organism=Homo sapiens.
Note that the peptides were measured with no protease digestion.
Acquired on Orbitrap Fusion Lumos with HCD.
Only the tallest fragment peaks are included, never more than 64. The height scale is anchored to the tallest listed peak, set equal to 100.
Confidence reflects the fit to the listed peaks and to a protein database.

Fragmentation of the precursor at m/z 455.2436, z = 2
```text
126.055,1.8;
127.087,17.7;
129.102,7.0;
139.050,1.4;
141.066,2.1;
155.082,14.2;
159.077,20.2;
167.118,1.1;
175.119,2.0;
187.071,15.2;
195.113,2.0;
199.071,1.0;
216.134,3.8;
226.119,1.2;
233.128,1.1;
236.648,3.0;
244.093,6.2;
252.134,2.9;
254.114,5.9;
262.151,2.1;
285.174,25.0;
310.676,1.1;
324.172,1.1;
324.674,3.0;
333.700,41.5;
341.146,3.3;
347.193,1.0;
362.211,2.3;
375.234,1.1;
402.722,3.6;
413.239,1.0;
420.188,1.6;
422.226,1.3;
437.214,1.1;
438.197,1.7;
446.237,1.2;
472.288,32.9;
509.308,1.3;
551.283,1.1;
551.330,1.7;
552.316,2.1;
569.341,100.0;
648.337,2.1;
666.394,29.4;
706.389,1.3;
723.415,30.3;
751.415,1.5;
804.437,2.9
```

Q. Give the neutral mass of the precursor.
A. 908.473 Da, obtained as 2 × (m/z − 1.00728).

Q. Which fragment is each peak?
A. [(127.087, "GP-CO internal"), (155.082, "GP internal"), (159.077, "a2"), (167.118, "PP-CO internal"), (175.119, "y1"), (187.071, "b2"), (195.113, "PP internal"), (226.119, "AGP internal"), (236.648, "y4²⁺"), (244.093, "b3"), (252.134, "GPP internal"), (262.151, "y2"), (285.174, "y5²⁺"), (333.700, "y6²⁺"), (341.146, "b4"), (362.211, "y7²⁺"), (375.234, "y3"), (420.188, "b5-H2O"), (438.197, "b5"), (446.237, "p-H2O²⁺"), (472.288, "y4"), (551.330, "y5-H2O"), (552.316, "y5-NH3"), (569.341, "y5"), (648.337, "b7"), (666.394, "y6"), (706.389, "y7-NH3"), (723.415, "y7")]

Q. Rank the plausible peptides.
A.
- DAGPPPISR 0.99

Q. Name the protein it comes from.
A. Pleckstrin homology-like domain family B member 2 (PHLDB2, Q86SQ0), residues 187 to 195.

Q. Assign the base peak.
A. m/z 569.341 = y5; the last 5 residues (PPISR), charge 1+.

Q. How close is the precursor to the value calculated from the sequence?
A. The computed m/z is 455.2431; the error is therefore +1.2 ppm.

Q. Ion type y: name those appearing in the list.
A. y1, y2, y3, y4, y5, y6 and y7.